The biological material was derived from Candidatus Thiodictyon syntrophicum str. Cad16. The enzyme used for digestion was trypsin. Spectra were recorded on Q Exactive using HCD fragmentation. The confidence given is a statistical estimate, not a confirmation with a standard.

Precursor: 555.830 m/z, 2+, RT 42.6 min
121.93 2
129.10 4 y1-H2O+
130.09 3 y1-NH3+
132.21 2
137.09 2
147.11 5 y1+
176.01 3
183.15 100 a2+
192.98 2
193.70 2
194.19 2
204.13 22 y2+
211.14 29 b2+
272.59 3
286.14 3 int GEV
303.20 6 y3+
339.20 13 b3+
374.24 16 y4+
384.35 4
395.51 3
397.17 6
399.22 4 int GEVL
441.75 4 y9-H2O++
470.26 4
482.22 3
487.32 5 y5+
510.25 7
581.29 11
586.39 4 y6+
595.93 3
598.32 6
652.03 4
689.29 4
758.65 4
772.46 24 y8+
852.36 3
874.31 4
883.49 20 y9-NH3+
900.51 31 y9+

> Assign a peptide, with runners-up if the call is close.
1) PIQGEVLAVGK - 99%

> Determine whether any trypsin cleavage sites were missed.
Zero missed sites.

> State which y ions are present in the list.
y1, y2, y3, y4, y5, y6, y8 and y9.